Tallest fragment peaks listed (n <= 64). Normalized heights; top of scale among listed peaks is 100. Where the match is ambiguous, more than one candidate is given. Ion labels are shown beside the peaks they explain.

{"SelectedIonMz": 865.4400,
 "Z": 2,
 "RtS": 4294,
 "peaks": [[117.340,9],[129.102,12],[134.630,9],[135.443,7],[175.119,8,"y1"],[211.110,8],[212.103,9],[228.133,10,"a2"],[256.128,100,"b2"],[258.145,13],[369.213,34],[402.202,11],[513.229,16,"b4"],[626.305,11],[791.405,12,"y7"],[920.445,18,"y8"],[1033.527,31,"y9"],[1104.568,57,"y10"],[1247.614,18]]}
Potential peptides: {"(+26)-TQEQLALEMAELTAR": "80%"}
Precursor neutral mass: 1728.865 Da

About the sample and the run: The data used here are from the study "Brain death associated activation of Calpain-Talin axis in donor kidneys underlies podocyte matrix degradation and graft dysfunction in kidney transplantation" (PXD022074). Species of origin: Homo sapiens. Recorded for this sample: run type: fraction series; material: kidney cortex biopsy, pooled; fraction: gel slice 10. Protein digestion was performed with trypsin. The instrument in this experiment was Q Exactive HF.